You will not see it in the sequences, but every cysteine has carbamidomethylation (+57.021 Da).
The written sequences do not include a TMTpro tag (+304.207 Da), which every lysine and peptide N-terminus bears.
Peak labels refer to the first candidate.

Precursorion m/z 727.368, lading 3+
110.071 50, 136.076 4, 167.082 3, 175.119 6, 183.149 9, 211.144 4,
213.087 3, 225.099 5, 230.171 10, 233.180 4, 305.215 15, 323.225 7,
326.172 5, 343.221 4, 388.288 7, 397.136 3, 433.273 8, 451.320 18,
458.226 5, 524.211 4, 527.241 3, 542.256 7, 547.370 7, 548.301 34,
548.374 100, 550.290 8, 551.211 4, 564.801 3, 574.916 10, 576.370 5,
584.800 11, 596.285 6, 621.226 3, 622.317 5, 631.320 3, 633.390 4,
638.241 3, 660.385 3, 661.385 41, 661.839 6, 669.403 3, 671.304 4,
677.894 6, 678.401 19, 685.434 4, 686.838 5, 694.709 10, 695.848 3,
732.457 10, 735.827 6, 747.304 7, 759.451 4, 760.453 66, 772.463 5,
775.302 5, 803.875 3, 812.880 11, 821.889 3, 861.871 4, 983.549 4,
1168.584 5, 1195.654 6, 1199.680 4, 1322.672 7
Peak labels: 451.32 (y1 +K), 548.37 (y2 +P), 685.43 (y3 +H), 343.22 (y3 2+), 772.46 (y4 +S), 550.29 (y7 2+ +PDD), 433.27 (b1 +Q), 548.30 (b2 +D), 661.39 (b3 +L), 760.45 (b4 +V), 1168.58 (y8-H3PO4), 584.80 (y8-H3PO4 2+), 1322.67 (y10-H3PO4), 661.84 (y10-H3PO4 2+), 983.55 (b7-H3PO4), 633.39 (a3), 732.46 (a4), 694.71 (parent-H3PO4 3+), 213.09 (PD internal), 225.10 (SH internal), 110.07 (Imm-H), 305.22 (intact tag)
Best candidate: QDLVPGS(ph)PDDSHPK
Estimated confidence: confident, 99%
Modifications: phosphorylation on S7
Intensity explained: 65%
Bond coverage: 9 of 13
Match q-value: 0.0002
From protein: Rho GTPase-activating protein 7 (DLC1, Q96QB1)
Protein positions: 560-573
Measured neutral mass: 2179.082 Da

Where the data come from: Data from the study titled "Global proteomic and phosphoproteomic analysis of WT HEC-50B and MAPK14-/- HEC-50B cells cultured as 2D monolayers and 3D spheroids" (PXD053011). The analysed material came from Homo sapiens. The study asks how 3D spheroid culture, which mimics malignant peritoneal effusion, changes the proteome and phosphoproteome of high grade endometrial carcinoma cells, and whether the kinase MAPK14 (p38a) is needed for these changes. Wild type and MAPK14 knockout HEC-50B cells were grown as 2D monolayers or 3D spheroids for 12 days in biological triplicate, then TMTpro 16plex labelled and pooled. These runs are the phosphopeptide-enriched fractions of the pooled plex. Experimental condition: strain: HEC-50B; material: cells; time: 12 days culture; extract: phosphopeptides (Fe-NTA enrichment); mixed conditions: wild type and MAPK14 knockout, 2D monolayer and 3D spheroid; fraction: 3. The proteins underwent trypsin digestion. The peptide ions were fragmented by HCD; the mass spectrometer was Orbitrap Exploris 480.